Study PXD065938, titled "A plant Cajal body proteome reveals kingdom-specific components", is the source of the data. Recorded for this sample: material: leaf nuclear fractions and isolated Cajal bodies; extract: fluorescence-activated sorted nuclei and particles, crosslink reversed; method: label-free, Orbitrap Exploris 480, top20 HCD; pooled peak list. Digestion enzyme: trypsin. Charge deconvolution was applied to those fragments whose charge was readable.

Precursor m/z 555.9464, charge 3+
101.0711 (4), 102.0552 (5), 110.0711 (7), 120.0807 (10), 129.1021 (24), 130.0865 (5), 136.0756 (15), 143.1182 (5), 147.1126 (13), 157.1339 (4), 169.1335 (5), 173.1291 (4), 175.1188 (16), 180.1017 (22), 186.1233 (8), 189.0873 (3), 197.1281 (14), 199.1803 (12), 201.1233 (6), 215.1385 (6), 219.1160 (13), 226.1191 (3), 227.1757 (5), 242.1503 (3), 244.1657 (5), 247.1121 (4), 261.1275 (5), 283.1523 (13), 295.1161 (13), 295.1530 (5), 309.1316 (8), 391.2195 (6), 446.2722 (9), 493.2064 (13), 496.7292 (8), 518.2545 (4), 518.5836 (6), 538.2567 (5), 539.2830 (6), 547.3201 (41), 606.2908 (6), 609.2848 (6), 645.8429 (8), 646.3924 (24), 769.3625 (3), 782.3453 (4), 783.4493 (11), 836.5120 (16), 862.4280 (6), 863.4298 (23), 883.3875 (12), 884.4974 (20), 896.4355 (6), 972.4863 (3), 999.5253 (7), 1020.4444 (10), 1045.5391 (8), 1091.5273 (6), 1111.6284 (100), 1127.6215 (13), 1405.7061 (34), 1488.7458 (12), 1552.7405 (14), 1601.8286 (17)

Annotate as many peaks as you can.
175.1188 is y1 +R; 446.2722 is y4 +TAV; 547.3201 is y5 +T; 646.3924 is y6 +V; 783.4493 is y7 +H; 884.4974 is y8 +T; 999.5253 is y9 +D; 1127.6215 is y10 +K; 645.8429 is y11^2+ +Y; 1405.7061 is y12 +D; 1552.7405 is y13 +M[Oxidation]; 518.2545 is y13^3+; 261.1275 is b2 +LM[Oxidation]; 782.3453 is b6; 883.3875 is b7 +T; 1020.4444 is b8 +H; 1488.7458 is y13-CH4SO; 197.1281 is b2-CH4SO; 110.0711 is Imm-H; 136.0756 is Imm-Y

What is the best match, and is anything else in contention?
#1 LM[Oxidation]DYKDTHVTTAVR, very high